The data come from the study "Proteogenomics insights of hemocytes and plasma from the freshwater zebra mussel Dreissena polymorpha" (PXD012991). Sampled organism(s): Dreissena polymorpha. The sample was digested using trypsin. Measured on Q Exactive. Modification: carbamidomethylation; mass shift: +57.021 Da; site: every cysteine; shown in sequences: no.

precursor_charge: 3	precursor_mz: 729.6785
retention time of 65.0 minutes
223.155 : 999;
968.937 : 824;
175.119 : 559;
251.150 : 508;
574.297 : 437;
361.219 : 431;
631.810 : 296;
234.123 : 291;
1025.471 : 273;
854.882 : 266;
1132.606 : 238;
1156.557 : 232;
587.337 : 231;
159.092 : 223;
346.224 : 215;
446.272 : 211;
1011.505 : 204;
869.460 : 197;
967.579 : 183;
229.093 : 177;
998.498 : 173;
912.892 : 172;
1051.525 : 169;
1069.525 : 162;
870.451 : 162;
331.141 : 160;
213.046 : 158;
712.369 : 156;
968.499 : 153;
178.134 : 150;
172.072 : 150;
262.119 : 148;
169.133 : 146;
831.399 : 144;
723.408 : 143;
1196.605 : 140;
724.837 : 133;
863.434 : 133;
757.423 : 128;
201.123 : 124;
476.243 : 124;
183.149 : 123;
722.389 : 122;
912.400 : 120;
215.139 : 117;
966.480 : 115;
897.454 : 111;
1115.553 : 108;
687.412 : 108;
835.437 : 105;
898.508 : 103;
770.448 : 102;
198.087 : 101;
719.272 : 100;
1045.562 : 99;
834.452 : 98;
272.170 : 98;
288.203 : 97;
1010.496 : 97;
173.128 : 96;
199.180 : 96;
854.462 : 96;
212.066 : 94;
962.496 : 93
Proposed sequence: HILDMEADDWITRDDVSR
How sure: confident
Lower-ranked matches: none
Calculated monoisotopic mass: 2186.0062 Da
Share of listed intensity explained: 45%
Backbone bonds with an ion: 10 of 17
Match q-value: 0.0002
Order taken from the database: M5-E6, A7-D8, W10-D14, V16-S17
Assigned peaks:
| m/z | ion |
|---|---|
| 175.119 | y1 |
| 361.219 | y3 |
| 476.243 | y4 |
| 574.297 | y9^2+ |
| 631.810 | y10^2+ |
| 724.837 | y12^2+ |
| 854.882 | y14^2+ |
| 912.400 | y15^2+ |
| 968.937 | y16^2+ |
| 1025.471 | y17^2+ |
| 251.150 | b2 |
| 831.399 | y7-17 |
| 346.224 | b3-18 |
| 223.155 | a2 |
| 215.139 | int IT |
| 159.092 | immonium W |